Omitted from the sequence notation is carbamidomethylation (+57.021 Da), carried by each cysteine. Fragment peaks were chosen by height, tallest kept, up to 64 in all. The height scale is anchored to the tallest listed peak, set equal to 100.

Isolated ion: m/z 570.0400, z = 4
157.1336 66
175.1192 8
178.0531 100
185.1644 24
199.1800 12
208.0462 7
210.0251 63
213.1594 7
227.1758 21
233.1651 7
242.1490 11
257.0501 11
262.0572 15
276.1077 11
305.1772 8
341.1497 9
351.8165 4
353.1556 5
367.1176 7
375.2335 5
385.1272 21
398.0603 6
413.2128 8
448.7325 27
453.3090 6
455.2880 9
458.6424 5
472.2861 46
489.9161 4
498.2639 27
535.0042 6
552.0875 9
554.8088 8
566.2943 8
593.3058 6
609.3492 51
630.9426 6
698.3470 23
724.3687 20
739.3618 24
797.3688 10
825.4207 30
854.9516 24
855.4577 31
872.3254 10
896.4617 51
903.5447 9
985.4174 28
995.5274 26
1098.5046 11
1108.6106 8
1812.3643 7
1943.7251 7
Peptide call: ALSCHPGGEFLLVATDHPTVR (confidence 99%)
Theoretical neutral mass: 2276.1372 Da; Error: -2.8 ppm; Protein match: Cleavage stimulation factor 50 kDa subunit (cpf-1, Q19864); Neutral mass: 2276.131 Da
Assigned peaks: 157.1336: a2, 175.1192: y1, 185.1644: LV-CO internal, 199.1800: LL-CO internal, 213.1594: LV internal, 227.1758: LL internal, 305.1772: y5++, 353.1556: b7-H2O++, 367.1176: SCH-H2O internal, 375.2335: y3, 385.1272: SCH internal, 413.2128: y7++, 448.7325: y8++, 472.2861: y4, 498.2639: y9++, 554.8088: y10++, 609.3492: y5, 698.3470: y19+++, 724.3687: y6, 825.4207: y7, 854.9516: y16++, 855.4577: y16++ isotope, 896.4617: y8, 995.5274: y9, 1108.6106: y10

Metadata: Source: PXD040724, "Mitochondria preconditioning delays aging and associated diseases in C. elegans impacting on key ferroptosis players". The sample was prepared from Caenorhabditis elegans. Conditions of this sample: material: whole worms; extract: tryptic digest of worm lysate. Proteolysis was carried out with trypsin. Source instrument: Q Exactive.